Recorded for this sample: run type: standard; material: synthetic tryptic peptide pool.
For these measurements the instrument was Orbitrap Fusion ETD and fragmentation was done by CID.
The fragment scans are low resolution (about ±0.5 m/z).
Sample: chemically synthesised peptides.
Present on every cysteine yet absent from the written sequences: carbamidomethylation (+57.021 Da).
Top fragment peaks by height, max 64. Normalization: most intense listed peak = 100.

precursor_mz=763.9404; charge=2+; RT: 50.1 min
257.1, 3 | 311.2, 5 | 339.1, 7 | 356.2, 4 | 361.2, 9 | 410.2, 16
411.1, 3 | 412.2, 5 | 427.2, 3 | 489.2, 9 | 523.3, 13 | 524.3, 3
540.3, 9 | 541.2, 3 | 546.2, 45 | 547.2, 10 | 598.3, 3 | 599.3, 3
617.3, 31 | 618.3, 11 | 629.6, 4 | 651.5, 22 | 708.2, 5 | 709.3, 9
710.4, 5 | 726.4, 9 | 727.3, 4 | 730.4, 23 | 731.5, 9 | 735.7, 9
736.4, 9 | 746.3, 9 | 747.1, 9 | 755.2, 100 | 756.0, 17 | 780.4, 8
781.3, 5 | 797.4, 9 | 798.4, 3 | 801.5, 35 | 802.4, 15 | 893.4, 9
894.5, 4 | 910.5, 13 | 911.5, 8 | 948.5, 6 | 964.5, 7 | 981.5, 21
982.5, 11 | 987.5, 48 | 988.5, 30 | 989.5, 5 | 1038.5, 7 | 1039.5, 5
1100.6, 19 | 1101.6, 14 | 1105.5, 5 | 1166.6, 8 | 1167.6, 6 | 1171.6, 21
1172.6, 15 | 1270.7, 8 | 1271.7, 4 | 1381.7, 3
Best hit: QGAVALWALAGQTLK
Confidence: 99%
Error: +3.0 ppm | Bond coverage: 10 of 14 | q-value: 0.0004 | Measured neutral mass: 1525.866 Da | Specificity: one end was not made by the enzyme
Assignments: 361.2 (y_3) | 489.2 (y_4) | 546.2 (y_5) | 617.3 (y_6) | 730.4 (y_7) | 801.5 (y_8) | 987.5 (y_9) | 1100.6 (y_10) | 1171.6 (y_11) | 1270.7 (y_12) | 257.1 (b_3) | 356.2 (b_4) | 427.2 (b_5) | 540.3 (b_6) | 726.4 (b_7) | 797.4 (b_8) | 910.5 (b_9) | 981.5 (b_10) | 1038.5 (b_11) | 1166.6 (b_12) | 1381.7 (y_14-NH3) | 339.1 (b_4-NH3) | 410.2 (b_5-NH3) | 523.3 (b_6-NH3) | 709.3 (b_7-NH3) | 780.4 (b_8-NH3) | 893.4 (b_9-NH3) | 964.5 (b_10-NH3) | 755.2 (precursor-H2O^2) | 411.1 (b_5-NH3 isotope) | 524.3 (b_6-NH3 isotope) | 541.2 (b_6 isotope) | 547.2 (y_5 isotope) | 618.3 (y_6 isotope) | 710.4 (b_7-NH3 isotope) | 727.3 (b_7 isotope) | 731.5 (y_7 isotope) | 781.3 (b_8-NH3 isotope) | 798.4 (b_8 isotope) | 802.4 (y_8 isotope) | 894.5 (b_9-NH3 isotope) | 911.5 (b_9 isotope) | 982.5 (b_10 isotope) | 988.5 (y_9 isotope) | 1039.5 (b_11 isotope) | 1101.6 (y_10 isotope) | 1167.6 (b_12 isotope) | 1172.6 (y_11 isotope) | 1271.7 (y_12 isotope)